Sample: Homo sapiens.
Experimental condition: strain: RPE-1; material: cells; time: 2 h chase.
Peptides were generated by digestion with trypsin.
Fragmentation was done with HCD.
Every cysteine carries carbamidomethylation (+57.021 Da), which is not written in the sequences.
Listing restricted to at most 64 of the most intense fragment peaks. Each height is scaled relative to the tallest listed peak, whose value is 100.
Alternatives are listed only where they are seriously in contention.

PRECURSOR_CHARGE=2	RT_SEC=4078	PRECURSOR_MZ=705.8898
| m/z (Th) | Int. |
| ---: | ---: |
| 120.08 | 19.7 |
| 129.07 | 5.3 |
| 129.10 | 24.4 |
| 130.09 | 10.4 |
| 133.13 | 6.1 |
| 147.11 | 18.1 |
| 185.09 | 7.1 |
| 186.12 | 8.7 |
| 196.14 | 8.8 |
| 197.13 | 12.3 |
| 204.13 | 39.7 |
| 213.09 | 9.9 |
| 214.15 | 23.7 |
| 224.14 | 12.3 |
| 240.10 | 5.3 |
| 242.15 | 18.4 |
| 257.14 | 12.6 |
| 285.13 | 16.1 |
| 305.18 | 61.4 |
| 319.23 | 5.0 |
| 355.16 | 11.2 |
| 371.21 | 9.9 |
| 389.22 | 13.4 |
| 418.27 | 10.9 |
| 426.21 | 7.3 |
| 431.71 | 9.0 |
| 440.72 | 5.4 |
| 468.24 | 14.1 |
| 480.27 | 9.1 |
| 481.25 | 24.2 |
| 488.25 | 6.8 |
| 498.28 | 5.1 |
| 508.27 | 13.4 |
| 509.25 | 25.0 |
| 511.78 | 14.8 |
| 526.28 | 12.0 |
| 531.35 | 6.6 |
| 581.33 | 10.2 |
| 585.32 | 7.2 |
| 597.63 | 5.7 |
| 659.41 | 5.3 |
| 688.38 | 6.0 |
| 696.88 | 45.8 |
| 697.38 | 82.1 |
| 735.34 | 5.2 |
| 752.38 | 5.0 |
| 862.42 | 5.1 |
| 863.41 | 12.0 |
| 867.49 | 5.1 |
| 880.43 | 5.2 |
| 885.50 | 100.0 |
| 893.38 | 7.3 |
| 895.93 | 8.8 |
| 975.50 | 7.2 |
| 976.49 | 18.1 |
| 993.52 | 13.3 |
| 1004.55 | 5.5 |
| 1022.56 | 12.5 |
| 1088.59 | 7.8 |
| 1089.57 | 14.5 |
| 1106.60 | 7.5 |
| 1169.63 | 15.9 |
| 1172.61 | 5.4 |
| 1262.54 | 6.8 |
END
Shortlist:
1. QIFHPEQLITGK (prob. 0.50)
2. QLFHPEQLITGK (prob. 0.50)
Ion assignments for the first candidate:
147.11 → y1+
204.13 → y2+
305.18 → y3+
418.27 → y4+
531.35 → y5+
659.41 → y6+
885.50 → y8+
1022.56 → y9+
511.78 → y9++
1169.63 → y10+
585.32 → y10++
242.15 → b2+
389.22 → b3+
526.28 → b4+
752.38 → b6+
880.43 → b7+
440.72 → b7++
993.52 → b8+
1106.60 → b9+
129.10 → y1-H2O+
130.09 → y1-NH3+
186.12 → y2-H2O+
867.49 → y8-H2O+
1004.55 → y9-H2O+
224.14 → b2-H2O+
371.21 → b3-H2O+
508.27 → b4-H2O+
509.25 → b4-NH3+
735.34 → b6-NH3+
862.42 → b7-H2O+
863.41 → b7-NH3+
431.71 → b7-H2O++
975.50 → b8-H2O+
976.49 → b8-NH3+
488.25 → b8-H2O++
1088.59 → b9-H2O+
1089.57 → b9-NH3+
214.15 → a2+
498.28 → a4+
696.88 → parent-H2O++
697.38 → parent-NH3++
257.14 → internal FH-CO
285.13 → internal FH
355.16 → internal PEQ
468.24 → internal PEQL
581.33 → internal PEQLI
120.08 → imm(F)